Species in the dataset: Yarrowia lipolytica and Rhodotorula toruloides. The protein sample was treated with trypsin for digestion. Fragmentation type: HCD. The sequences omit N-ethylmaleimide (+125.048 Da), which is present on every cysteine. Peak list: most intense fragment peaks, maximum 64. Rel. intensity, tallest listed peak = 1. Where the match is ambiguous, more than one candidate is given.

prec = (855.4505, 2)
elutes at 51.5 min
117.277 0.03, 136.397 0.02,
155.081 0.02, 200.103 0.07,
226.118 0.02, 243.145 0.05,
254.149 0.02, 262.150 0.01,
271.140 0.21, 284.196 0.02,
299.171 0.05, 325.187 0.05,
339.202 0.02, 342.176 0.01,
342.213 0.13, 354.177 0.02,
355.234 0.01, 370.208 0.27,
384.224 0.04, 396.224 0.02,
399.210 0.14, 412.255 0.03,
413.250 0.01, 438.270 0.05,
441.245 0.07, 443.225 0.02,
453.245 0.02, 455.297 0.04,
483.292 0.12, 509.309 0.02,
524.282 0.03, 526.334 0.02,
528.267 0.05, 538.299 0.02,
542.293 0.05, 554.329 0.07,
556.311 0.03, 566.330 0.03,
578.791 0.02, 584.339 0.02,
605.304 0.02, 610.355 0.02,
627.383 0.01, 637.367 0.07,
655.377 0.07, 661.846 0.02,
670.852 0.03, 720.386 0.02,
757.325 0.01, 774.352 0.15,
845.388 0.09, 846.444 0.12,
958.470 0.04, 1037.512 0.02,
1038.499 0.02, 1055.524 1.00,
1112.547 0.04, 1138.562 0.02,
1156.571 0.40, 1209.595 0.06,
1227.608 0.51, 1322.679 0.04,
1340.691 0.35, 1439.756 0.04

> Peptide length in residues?
Residue count: 17.

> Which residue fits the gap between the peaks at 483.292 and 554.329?
They sit 71.037 apart, and that matches alanine (A) (residue mass 71.037).

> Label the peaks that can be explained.
262.150 y2; 399.210 y3; 774.352 y6; 845.388 y7; 958.470 y8; 1055.524 y9; 528.267 y9++; 1156.571 y10; 578.791 y10++; 1227.608 y11; 1340.691 y12; 670.852 y12++; 1439.756 y13; 720.386 y13++; 200.103 b3; 271.140 b4; 370.208 b5; 483.292 b6; 554.329 b7; 655.377 b8; 757.325 y6-NH3; 1037.512 y9-H2O; 1038.499 y9-NH3; 1138.562 y10-H2O; 1209.595 y11-H2O; 605.304 y11-H2O++; 1322.679 y12-H2O; 661.846 y12-H2O++; 637.367 b8-H2O; 243.145 a4; 342.213 a5; 455.297 a6; 526.334 a7; 627.383 a8; 846.444 parent-H2O++; 284.196 AVI internal; 299.171 GAAV internal; 355.234 AAVI internal; 542.293 PIAPY internal

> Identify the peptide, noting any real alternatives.
AGAAVIATPIAPYDHSR, 0.99

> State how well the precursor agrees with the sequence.
Compared with the calculated m/z (855.4521), the error amounts to -1.9 ppm.